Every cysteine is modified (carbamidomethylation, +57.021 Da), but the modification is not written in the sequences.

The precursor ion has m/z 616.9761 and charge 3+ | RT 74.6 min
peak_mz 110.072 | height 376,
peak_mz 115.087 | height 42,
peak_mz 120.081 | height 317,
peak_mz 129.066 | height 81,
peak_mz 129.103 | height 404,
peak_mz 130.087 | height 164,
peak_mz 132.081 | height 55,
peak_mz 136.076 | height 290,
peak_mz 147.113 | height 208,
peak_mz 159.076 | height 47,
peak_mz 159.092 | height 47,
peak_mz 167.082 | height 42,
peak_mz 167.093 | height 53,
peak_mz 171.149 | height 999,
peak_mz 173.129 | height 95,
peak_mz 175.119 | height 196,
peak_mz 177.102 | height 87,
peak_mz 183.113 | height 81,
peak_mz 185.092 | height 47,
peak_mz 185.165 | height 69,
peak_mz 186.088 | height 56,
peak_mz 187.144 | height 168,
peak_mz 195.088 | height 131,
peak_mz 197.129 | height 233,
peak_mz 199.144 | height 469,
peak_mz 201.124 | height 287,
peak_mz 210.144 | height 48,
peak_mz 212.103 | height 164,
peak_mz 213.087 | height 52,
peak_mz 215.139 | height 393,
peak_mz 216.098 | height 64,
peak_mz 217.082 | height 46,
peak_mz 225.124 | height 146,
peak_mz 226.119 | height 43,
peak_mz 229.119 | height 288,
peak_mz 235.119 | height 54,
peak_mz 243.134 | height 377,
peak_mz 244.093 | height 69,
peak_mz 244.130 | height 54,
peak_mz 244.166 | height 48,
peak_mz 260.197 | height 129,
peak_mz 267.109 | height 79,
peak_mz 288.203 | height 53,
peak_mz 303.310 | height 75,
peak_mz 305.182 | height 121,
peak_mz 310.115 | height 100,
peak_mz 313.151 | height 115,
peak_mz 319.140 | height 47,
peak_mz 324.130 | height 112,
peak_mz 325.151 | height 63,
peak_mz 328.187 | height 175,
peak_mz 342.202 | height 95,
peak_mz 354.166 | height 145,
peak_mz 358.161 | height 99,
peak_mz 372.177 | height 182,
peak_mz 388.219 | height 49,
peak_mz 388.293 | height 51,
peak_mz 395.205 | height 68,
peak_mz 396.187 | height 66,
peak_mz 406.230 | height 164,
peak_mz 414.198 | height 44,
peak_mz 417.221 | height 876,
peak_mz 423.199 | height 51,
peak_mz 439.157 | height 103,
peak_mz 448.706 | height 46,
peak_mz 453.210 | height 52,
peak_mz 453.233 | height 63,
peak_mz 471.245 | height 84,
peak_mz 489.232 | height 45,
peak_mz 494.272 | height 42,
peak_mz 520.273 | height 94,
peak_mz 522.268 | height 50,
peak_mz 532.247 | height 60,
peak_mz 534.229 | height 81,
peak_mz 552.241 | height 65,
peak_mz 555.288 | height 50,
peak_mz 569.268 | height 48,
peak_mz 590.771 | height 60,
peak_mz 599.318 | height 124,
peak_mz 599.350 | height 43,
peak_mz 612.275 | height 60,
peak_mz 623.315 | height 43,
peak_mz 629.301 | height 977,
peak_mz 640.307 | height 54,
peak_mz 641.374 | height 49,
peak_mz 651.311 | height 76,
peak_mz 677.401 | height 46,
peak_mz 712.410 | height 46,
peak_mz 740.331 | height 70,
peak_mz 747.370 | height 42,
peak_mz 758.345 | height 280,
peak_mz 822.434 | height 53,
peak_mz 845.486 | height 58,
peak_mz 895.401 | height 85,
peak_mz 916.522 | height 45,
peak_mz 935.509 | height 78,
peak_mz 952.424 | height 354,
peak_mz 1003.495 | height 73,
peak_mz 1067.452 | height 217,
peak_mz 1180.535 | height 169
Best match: VVELEVLDGHEPDGGQR (secure, 99%)
Modified residues: none
Formula: C78H125N23O29
Theoretical neutral mass: 1847.9014 Da
Precursor error: +2.8 ppm
Share of listed intensity explained: 60%
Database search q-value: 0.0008
Precursor neutral mass: 1847.906 Da
Specificity: one end was not made by the enzyme
Fragment annotation: [(175.119, "y1"), (417.221, "y4"), (532.247, "y5"), (629.301, "y6"), (758.345, "y7"), (895.401, "y8"), (952.424, "y9"), (1067.452, "y10"), (534.229, "y10 2+"), (1180.535, "y11"), (590.771, "y11 2+"), (640.307, "y12 2+"), (199.144, "b2"), (328.187, "b3"), (612.275, "y6-NH3"), (740.331, "y7-H2O"), (171.149, "a2"), (167.093, "int(GH-CO)"), (185.092, "int(PD-CO)"), (186.088, "int(GQ)"), (195.088, "int(GH)"), (201.124, "int(VE-CO)"), (213.087, "int(PD)"), (215.139, "int(EL-CO)"), (225.124, "int(EL-H2O)"), (229.119, "int(VE)"), (243.134, "int(EL)"), (267.109, "int(HE)"), (310.115, "int(DGH)"), (324.130, "int(GHE)"), (342.202, "int(VEL)"), (354.166, "int(ELE-H2O)"), (372.177, "int(ELE)"), (423.199, "int(LDGH)"), (439.157, "int(DGHE)"), (471.245, "int(VELE)"), (110.072, "imm H")]

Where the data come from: Biological source: Mus musculus. Sample details: strain: C57BL/6J; material: isolated lung alveolar type 2 cells; genotype: Sftpc I73T knock-in with Emc3 deletion in AT2 cells (I73T/CreERT;Emc3 flox/flox). Proteolytic enzyme: trypsin. These are HCD spectra acquired on Q Exactive HF.